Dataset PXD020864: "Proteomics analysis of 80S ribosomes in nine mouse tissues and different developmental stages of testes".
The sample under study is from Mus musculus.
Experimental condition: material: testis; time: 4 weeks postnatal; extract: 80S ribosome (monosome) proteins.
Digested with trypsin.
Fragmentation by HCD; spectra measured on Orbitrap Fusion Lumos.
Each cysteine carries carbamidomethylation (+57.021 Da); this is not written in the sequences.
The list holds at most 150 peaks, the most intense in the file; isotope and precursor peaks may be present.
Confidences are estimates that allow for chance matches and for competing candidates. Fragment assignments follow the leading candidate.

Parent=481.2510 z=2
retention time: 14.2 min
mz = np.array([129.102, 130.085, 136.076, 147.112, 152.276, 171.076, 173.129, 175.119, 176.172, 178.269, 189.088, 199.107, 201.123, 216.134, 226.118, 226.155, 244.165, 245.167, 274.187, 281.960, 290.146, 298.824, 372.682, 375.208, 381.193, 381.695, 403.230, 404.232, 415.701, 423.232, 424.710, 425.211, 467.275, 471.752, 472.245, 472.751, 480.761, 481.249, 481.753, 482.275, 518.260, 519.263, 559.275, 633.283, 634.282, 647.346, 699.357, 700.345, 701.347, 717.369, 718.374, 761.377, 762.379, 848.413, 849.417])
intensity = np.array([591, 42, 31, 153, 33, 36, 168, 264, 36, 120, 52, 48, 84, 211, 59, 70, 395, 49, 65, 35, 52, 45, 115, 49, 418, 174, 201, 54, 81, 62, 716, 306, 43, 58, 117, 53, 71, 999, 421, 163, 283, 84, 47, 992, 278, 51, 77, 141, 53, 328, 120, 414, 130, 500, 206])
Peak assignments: y1 +R 175.119; y2 +D 290.146; y3 +I 403.230; y4 +D 518.260; y5 +D 633.283; y6 +K 761.377; y6++ 381.193; y7 +S 848.413; y7++ 424.710; b2 +LS 201.123; b5 +KDD 559.275; y6-NH3++ 372.682; y7-H2O++ 415.701; a2 173.129; precursor-H2O++ 472.245; precursor++ 481.249; int. SK 216.134; y6++ isotope 381.695; y3 isotope 404.232; y7++ isotope 425.211; precursor-H2O++ isotope 472.751; precursor++ isotope 481.753; y4 isotope 519.263; y5 isotope 634.282; y6 isotope 762.379; y7 isotope 849.417
Match: LSKDDIDR
Reliability: 99%
Lower-ranked matches: none
Modifications: none; Elemental formula: C39H68N12O16; Calculated mass: 960.4876 Da; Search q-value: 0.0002; Measured neutral mass: 960.487 Da